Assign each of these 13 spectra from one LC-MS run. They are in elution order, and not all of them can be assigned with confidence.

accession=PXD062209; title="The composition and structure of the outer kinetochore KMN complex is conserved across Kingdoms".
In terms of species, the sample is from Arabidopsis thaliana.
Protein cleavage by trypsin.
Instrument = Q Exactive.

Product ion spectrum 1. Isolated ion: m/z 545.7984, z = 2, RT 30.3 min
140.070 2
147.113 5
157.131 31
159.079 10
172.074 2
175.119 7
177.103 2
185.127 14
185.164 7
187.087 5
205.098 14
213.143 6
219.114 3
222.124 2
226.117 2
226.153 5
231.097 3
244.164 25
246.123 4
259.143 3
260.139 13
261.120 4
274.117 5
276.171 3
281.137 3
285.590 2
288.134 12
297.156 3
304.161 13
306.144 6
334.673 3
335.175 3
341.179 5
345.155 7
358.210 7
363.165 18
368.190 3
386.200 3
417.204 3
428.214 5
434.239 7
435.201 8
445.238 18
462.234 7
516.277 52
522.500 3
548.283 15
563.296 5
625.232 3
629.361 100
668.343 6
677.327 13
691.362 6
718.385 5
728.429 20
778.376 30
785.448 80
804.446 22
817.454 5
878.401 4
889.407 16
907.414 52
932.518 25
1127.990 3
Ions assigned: no assignments
Call: unknown

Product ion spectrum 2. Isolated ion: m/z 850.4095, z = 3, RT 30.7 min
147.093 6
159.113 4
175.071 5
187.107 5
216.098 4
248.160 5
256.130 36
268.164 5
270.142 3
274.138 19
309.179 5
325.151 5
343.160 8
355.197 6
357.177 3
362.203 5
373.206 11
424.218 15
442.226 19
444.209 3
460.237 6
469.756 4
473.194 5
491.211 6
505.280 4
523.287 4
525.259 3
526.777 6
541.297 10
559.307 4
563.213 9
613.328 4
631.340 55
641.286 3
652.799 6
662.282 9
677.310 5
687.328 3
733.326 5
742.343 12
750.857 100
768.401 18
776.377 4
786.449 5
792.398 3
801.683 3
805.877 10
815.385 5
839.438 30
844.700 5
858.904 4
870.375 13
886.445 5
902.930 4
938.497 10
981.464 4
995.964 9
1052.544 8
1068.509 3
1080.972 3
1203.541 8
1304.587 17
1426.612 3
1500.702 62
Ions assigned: no assignments
Call: unknown

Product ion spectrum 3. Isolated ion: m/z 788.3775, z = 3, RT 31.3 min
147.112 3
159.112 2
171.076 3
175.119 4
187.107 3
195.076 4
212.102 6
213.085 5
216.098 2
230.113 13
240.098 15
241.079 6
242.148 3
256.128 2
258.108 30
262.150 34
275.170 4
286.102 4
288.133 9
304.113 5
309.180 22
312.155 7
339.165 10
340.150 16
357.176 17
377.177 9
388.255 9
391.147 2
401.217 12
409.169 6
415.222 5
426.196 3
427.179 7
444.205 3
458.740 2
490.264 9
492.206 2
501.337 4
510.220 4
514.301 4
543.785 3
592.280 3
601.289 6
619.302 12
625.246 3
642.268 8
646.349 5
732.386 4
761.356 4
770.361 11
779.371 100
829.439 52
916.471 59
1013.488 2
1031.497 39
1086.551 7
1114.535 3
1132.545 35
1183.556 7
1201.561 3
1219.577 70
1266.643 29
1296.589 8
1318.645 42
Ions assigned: no assignments
Call: unassigned
A peptide near this m/z would explain some peaks: QEVSTDSPIELDSR, charge 2, m/z 788.38; its peaks: y1+ 175.119; b2+ 258.108; y2+ 262.150; b3+ 357.176; y3+ 377.177; y4+ 490.264; y5+ 619.302; y6+ 732.386; y7+ 829.439; y8+ 916.471; y9+ 1031.497; y10+ 1132.545; y11+ 1219.577; y12+ 1318.645

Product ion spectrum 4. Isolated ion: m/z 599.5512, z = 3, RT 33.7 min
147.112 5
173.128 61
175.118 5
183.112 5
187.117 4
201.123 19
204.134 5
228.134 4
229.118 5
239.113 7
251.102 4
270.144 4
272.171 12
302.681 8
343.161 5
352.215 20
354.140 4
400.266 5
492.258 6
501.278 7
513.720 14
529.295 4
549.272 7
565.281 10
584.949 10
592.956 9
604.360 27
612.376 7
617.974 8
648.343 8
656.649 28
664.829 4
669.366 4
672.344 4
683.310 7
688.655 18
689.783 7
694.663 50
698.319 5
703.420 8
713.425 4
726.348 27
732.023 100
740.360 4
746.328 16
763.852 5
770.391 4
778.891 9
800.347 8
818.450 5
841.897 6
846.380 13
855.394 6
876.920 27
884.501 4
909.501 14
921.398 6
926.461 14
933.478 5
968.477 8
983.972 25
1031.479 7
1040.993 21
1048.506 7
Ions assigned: no assignments
Call: none found

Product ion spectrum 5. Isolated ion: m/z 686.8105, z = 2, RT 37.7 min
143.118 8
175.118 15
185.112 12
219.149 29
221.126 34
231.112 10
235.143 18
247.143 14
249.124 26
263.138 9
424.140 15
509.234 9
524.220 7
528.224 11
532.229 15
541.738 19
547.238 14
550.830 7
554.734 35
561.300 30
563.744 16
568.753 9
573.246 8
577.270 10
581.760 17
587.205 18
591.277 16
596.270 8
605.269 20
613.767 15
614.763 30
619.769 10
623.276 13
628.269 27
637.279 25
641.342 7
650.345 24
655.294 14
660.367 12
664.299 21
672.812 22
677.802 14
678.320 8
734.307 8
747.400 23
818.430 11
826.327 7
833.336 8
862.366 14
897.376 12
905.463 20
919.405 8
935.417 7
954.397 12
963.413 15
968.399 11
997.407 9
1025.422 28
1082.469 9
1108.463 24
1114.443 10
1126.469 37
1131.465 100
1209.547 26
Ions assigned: no assignments
Call: none found

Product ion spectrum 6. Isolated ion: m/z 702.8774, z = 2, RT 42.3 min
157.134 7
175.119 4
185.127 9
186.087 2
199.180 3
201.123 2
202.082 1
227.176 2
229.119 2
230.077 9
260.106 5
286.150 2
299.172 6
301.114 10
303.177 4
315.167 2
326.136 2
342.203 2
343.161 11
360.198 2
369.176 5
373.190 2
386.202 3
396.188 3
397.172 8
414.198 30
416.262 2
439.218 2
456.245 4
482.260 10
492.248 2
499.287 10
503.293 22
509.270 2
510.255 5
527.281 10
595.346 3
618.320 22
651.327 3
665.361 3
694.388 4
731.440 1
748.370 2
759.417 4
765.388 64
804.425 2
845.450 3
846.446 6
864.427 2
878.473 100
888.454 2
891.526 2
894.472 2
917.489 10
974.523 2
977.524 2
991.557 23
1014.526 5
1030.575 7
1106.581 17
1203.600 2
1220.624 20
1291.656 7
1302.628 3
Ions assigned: no assignments
Call: no confident match

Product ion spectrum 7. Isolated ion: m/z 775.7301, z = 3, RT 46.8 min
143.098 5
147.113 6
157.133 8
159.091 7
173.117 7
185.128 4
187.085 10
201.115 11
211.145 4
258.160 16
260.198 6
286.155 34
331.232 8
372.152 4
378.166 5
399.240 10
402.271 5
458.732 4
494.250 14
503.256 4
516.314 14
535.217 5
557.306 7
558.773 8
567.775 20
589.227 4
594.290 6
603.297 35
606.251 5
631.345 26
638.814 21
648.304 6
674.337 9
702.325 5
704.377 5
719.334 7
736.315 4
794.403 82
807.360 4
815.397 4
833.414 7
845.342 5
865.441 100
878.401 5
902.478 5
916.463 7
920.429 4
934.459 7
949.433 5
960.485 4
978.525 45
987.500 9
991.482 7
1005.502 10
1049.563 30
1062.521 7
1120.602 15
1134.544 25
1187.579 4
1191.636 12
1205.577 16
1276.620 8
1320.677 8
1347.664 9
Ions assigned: y1+ 147.113; AL-CO internal 157.133; imm. W 159.091; AL internal 185.128; a2+ 258.160; y2+ 260.198; b2+ 286.155; y3+ 331.232; DNAA internal 372.152; TFE internal 378.166; b3+ 399.240; y4+ 402.271; y5+ 516.314; b5+ 557.306; y6+ 631.345; b6+ 704.377; y7+ 794.403; b7+ 833.414; y8+ 865.441; b8-H2O+ 916.463; b8+ 934.459; y9+ 978.525; b9-H2O+ 987.500; b9+ 1005.502; y10+ 1049.563; y11+ 1120.602; b10+ 1134.544; b11-H2O+ 1187.579; y12+ 1191.636; b11+ 1205.577; b12+ 1276.620; y13+ 1320.677; b13+ 1347.664
Call: VWLGTFETAEAAALAYDNAALK, 0.99
Mods: none
Bond coverage: 19 of 21

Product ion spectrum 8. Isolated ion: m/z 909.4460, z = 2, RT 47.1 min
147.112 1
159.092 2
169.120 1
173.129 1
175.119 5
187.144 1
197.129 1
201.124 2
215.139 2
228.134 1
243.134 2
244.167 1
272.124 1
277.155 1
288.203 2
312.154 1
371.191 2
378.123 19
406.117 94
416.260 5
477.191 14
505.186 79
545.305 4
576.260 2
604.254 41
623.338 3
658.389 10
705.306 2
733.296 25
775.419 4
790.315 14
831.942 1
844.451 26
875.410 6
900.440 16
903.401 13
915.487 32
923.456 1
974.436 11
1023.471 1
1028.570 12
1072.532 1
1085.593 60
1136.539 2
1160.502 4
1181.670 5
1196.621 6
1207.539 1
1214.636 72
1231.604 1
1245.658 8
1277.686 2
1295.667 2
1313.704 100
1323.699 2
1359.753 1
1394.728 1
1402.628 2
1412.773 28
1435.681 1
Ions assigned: no assignments
Call: none found

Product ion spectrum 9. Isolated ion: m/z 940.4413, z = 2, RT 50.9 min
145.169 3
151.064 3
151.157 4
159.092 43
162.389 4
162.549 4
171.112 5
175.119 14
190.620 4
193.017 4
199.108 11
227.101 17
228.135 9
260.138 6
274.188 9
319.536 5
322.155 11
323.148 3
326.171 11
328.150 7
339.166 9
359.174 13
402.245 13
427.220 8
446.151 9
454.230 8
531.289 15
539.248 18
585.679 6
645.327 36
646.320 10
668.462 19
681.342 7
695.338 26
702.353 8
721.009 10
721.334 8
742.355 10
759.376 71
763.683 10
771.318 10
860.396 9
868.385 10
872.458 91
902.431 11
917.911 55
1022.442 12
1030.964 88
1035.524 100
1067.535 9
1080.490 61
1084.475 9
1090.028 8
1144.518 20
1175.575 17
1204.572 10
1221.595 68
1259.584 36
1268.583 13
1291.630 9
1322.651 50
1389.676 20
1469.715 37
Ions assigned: no assignments
Call: no confident match

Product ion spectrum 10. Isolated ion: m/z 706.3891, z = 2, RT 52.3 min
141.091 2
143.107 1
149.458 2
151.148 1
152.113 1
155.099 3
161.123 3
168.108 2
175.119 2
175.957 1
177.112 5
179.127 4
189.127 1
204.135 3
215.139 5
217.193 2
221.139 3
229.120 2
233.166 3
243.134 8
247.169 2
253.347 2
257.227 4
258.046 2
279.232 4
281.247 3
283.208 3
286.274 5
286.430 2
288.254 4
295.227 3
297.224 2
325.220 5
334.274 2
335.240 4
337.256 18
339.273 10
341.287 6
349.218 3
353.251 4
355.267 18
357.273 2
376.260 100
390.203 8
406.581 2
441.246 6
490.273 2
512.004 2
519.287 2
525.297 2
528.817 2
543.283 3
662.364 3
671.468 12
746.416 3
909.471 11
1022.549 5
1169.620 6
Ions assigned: no assignments
Call: unknown

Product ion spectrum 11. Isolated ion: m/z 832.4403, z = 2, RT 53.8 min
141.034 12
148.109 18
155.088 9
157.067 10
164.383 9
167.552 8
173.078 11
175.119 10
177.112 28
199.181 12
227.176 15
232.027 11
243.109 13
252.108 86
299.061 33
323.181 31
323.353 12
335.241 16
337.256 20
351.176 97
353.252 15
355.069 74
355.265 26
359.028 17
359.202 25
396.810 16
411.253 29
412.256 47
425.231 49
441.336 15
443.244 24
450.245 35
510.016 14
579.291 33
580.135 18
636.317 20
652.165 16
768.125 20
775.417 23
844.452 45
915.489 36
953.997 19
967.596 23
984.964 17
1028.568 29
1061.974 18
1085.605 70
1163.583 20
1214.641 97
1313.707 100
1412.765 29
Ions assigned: no assignments
Call: unassigned

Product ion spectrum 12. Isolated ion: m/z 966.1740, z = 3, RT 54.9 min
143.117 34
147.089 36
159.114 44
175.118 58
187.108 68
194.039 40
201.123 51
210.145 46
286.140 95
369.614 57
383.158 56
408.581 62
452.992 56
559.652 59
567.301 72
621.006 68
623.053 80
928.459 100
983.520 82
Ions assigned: no assignments
Call: none found

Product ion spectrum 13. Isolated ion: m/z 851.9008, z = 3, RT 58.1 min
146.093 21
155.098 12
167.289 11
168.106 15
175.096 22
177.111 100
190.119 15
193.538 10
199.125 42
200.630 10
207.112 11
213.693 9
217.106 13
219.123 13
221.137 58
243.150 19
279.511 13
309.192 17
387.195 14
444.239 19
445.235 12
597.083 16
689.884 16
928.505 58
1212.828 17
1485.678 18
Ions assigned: no assignments
Call: no peptide assigned